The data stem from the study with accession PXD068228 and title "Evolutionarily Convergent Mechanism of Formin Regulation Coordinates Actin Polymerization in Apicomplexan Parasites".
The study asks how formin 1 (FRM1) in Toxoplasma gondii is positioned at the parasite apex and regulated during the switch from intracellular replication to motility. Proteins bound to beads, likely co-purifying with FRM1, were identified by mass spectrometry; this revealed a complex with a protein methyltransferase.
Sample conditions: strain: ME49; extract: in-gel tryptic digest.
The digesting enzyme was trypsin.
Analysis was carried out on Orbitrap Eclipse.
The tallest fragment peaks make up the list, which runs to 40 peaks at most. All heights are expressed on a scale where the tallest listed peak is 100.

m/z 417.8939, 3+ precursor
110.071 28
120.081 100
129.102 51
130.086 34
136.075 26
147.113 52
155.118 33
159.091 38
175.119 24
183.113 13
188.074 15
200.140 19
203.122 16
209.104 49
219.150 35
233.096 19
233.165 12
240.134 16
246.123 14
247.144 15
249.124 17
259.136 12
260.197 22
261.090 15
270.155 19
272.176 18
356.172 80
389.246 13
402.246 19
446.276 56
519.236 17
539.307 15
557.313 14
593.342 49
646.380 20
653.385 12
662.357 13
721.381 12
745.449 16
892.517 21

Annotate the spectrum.
120.081: immonium F, 129.102: y1-H2O, 130.086: y1-NH3, 147.113: y1, 203.122: a2, 389.246: y3, 646.380: y5, 745.449: y6, 892.517: y7

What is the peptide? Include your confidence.
VMEFVEKLEK
P(correct): 0.99

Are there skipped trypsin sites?
1, after K7.

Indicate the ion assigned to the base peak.
The m/z 120.081 peak is immonium F, meaning the immonium ion of phenylalanine.

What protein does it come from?
Kelch repeat-containing protein (TGME49_229000, A0A125YP46), residues 510 to 519.

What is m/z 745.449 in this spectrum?
What appears at m/z 745.449 is y6, namely the last 6 residues (VEKLEK), charge 1+.